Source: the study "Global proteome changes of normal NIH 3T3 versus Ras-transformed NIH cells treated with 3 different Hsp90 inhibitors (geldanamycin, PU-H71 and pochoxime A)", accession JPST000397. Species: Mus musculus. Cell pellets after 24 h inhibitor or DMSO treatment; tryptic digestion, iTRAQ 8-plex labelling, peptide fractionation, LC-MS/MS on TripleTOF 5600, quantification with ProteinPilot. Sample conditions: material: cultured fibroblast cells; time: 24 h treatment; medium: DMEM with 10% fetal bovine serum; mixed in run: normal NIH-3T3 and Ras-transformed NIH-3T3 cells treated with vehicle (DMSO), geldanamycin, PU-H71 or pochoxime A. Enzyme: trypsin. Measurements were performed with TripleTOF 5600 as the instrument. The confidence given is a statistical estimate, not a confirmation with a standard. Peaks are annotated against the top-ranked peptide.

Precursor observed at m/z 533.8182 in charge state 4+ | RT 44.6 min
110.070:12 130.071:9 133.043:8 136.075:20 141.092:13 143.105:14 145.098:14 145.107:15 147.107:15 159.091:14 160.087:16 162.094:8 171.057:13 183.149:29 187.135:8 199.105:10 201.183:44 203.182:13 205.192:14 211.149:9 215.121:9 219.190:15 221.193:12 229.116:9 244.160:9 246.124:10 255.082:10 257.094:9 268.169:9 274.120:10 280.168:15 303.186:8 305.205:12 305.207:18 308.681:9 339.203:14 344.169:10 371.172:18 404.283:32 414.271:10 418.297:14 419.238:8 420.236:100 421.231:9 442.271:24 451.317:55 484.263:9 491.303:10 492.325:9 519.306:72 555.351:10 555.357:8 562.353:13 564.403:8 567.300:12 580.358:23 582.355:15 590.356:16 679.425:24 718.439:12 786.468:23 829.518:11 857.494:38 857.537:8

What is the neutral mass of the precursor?
It comes to 2131.244 Da, via (m/z − 1.00728) × 4.

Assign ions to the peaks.
y1+ +K[iTRAQ8plex]: 451.317
y2+ +E: 580.358
y3+ +V: 679.425
b1+ +[iTRAQ8plex]-D: 420.236
b2+ +V: 519.306
b5+ +PLG: 786.468
b6+ +A: 857.494
y2-H2O+: 562.353
int(PLGA): 339.203
int(PLC[Carbamidomethyl]): 371.172
immonium C(cam): 133.043

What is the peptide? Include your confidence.
[iTRAQ8plex]-DVPLGAPLC[Carbamidomethyl]IIVEK[iTRAQ8plex]
Estimated probability: 0.99